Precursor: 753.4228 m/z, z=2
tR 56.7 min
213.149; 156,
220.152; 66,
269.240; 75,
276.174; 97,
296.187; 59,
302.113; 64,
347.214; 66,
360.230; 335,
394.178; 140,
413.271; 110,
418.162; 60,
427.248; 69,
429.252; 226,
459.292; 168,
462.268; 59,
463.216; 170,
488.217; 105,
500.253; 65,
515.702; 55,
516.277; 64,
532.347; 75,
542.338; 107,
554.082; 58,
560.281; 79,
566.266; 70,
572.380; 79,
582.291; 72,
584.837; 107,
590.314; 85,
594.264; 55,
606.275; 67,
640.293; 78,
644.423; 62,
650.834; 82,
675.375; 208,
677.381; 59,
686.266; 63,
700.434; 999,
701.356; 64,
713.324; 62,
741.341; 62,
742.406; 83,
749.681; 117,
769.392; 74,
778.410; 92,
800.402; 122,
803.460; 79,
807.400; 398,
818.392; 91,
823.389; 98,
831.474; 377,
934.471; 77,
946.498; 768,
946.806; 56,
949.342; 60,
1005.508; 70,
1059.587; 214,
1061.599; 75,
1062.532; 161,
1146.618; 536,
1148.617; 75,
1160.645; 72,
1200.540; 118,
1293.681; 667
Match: IVFSLDMGALIAGAK, probability 99%
Modified residues: none | Elemental formula: C69H116N16O19S | Mass error: -0.9 ppm | Matched intensity: 54% | Bonds covered: 9 of 14 | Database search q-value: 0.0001 | Organism: Flavobacterium johnsoniae | Measured neutral mass: 1504.831 Da | Order not fixed by the main ion series: I1-V2, G8-A9, A12-K15
Ion assignments:
  360.230 b3
  429.252 b4-H2O
  459.292 y5
  463.216 internal FSLD
  542.338 b5-H2O
  572.380 y6
  675.375 b6
  700.434 y8
  831.474 y9
  934.471 b9
  946.498 y10
  1059.587 y11
  1146.618 y12
  1160.645 b11
  1293.681 y13

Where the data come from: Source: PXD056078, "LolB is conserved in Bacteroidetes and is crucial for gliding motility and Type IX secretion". organism=Flavobacterium johnsoniae. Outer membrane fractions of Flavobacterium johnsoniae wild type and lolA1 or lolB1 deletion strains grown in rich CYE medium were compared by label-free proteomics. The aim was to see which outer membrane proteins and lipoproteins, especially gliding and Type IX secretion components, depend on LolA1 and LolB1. The protease here was trypsin. Measured on timsTOF Pro.